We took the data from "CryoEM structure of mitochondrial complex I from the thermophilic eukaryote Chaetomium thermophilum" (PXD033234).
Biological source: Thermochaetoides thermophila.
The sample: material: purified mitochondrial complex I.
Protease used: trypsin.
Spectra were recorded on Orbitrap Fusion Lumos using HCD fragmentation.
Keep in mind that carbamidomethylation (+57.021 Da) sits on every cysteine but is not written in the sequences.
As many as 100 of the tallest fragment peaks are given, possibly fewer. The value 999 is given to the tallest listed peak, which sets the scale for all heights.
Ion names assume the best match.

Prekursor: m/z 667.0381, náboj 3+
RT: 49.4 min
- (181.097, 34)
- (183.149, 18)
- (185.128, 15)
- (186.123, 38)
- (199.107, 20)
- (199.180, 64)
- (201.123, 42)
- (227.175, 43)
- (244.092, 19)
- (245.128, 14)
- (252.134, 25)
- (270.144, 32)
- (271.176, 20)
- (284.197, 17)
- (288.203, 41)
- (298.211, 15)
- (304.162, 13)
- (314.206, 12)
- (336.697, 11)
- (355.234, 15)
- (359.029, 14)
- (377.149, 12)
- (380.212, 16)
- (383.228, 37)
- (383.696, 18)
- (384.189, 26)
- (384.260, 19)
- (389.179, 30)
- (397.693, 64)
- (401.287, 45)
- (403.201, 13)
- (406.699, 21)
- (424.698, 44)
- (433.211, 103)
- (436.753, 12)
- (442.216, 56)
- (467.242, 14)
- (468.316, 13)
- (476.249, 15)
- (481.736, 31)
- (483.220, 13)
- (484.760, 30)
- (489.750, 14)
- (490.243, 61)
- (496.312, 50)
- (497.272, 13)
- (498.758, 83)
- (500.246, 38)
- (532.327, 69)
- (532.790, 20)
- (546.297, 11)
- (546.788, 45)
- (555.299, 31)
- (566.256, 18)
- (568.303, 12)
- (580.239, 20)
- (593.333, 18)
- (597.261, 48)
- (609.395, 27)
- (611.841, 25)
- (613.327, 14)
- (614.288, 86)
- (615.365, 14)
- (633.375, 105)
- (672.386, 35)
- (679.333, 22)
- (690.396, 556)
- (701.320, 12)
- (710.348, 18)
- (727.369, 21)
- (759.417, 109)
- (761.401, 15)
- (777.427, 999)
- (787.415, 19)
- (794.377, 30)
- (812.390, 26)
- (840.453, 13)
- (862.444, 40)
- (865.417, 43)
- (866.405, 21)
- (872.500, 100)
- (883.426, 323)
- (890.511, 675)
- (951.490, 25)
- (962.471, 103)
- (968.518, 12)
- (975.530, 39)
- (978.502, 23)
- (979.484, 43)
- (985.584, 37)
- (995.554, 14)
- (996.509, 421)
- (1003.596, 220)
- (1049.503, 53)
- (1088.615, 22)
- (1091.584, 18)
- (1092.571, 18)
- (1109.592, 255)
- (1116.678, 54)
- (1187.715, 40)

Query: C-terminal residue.
Arginine, written R.

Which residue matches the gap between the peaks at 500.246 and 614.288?
The spacing comes out at 114.042. That corresponds to asparagine (N), residue mass 114.043.

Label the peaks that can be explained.
y7 777.43 | y8 890.51 | y6 690.40 | b10 996.51 | b9 883.43 | b11 1109.59 | y9 1003.60 | y7-H2O 759.42 | y5 633.38 | b9-H2O 2+ 433.21 | y8-H2O 872.50 | b6 614.29 | b10 2+ 498.76 | y4 532.33 | int. LL-CO 199.18 | b8-H2O 2+ 397.69 | b10-NH3 2+ 490.24 | b9 2+ 442.22 | y10 1116.68 | int. PTALL 496.31 | b6-NH3 597.26 | b11-NH3 2+ 546.79 | y3 401.29 | int. LL 227.18 | b10-NH3 979.48 | b9-H2O 865.42 | int. LS 201.12 | y2 288.20 | y11 1187.72 | b2 186.12 | b5 500.25 | int. PTAL 383.23 | y9-H2O 985.58 | y6-H2O 672.39 | int. PT-H2O 181.10 | int. PTA 270.14 | b11 2+ 555.30 | b8-H2O 794.38 | int. PTALLL 609.40 | int. ANPT 384.19 | b8 812.39 | b12 2+ 611.84 | int. PTA-H2O 252.13 | b10-H2O 978.50 | b8 2+ 406.70 | b9-NH3 866.41 | y2-NH3 271.18 | int. PT 199.11 | int. DQ 244.09 | y3-NH3 384.26 | b11-NH3 1092.57 | b11-H2O 1091.58 | y7-H2O 2+ 380.21 | int. ALL 298.21 | int. AL 185.13 | b10-H2O 2+ 489.75 | y5-H2O 615.37 | int. GTML 403.20 | b5-NH3 483.22 | int. LLS 314.21 | a10 968.52 | y8-H2O 2+ 436.75 | int. SGTM 377.15 | y6-H2O 2+ 336.70 | b11-H2O 2+ 546.30

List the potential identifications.
1. GKDQANPTALLLSGTMLLR (0.99)

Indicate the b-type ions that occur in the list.
b2, b5, b6, b8, b9, b10, b11 and b12.

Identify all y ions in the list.
y2, y3, y4, y5, y6, y7, y8, y9, y10 and y11.

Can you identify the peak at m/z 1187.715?
The ion at m/z 1187.715 is y11, corresponding to the last 11 residues (ALLLSGTMLLR), charge 1+.

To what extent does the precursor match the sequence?
Calc. m/z 667.0383, error -0.4 ppm.